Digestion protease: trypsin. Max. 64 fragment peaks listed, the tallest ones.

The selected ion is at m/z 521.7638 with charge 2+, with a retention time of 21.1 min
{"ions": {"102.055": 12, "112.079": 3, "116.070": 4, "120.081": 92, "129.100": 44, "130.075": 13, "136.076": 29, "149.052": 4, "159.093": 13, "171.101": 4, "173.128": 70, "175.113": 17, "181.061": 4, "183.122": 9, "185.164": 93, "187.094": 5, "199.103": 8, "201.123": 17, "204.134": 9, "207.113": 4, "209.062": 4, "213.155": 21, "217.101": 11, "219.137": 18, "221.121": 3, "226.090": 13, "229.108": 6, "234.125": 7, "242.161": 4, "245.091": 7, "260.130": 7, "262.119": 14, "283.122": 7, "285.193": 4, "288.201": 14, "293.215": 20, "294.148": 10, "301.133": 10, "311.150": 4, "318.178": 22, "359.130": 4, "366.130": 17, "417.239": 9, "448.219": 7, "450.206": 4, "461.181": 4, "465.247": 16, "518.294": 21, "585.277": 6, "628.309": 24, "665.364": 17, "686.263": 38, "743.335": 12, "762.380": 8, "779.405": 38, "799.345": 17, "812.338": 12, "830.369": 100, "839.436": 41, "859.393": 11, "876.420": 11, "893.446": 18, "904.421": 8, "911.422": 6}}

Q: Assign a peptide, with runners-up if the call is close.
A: LVSDYFNGK
Conf.: 0.99

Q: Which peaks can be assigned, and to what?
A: 120.081: imm(F) | 136.076: imm(Y) | 185.164: a2 | 204.134: y2 | 318.178: y3 | 366.130: internal SDY | 448.219: y4-NH3 | 465.247: y4 | 628.309: y5 | 743.335: y6 | 830.369: y7 | 911.422: y8-H2O

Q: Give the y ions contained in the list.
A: y2, y3, y4, y5, y6 and y7.

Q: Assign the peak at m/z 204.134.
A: m/z 204.134: y2, the last 2 residues (GK), charge 1+.

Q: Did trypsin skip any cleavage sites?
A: None.

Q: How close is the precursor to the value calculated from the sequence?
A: With a calculated m/z of 521.7638, the error comes to -0.1 ppm.